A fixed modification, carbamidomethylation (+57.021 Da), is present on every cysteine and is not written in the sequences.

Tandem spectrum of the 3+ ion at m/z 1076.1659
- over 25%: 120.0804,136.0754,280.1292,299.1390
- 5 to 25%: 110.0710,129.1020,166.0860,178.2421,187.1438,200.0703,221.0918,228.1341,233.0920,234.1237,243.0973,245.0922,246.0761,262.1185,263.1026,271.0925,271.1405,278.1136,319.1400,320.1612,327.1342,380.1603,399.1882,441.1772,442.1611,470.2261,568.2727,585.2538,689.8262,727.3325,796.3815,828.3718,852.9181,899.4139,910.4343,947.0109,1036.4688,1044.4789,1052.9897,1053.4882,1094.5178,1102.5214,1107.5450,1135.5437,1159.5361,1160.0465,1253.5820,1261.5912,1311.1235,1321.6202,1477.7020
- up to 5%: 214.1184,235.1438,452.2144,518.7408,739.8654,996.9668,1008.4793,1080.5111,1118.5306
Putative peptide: (+26)-EDKADKDAHVWGVNLDGNNVNFGVYYNF
Probability correct: 0.85
Share of listed intensity explained: 78%; Measured neutral mass: 3225.476 Da; Order taken from the database: E1-D2, K6-D7, G17-N19, F22-G23
Fragment matches: 110.0710 is imm. H, 120.0804 is imm. F, 136.0754 is imm. Y, 166.0860 is y1, 214.1184 is internal VN, 228.1341 is internal NL, 243.0973 is a2, 262.1185 is y2-18, 263.1026 is y2-17, 271.0925 is b2, 271.1405 is internal GVN, 278.1136 is internal YN, 280.1292 is y2, 299.1390 is internal YY-28, 319.1400 is internal NFG, 320.1612 is internal GVY, 327.1342 is internal YY, 399.1882 is b3, 441.1772 is internal YYN, 452.2144 is b4-18, 470.2261 is b4, 518.7408 is b9(2+), 568.2727 is b10(2+), 585.2538 is b5, 689.8262 is b12(2+), 796.3815 is b14(2+), 828.3718 is b7, 852.9181 is b15(2+), 899.4139 is b8, 910.4343 is b16(2+), 1008.4793 is a9, 1036.4688 is b9, 1044.4789 is b19-17(2+), 1052.9897 is b19(2+), 1053.4882 is b19(2+) isotope, 1102.5214 is b20(2+), 1107.5450 is a10, 1135.5437 is b10, 1159.5361 is b21(2+), 1160.0465 is b21(2+) isotope, 1261.5912 is b23(2+), 1311.1235 is b24(2+), 1321.6202 is b11, 1477.7020 is b13

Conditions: Organism of origin: Prevotella intermedia ATCC 25611 = DSM 20706. Experimental condition: strain: ATCC 25611; medium: brain-heart infusion and tryptic soy broth with hemin, vitamin K and cysteine; time: 24 h growth. The proteins were cleaved with trypsin. The peptides were measured on Orbitrap Fusion Lumos.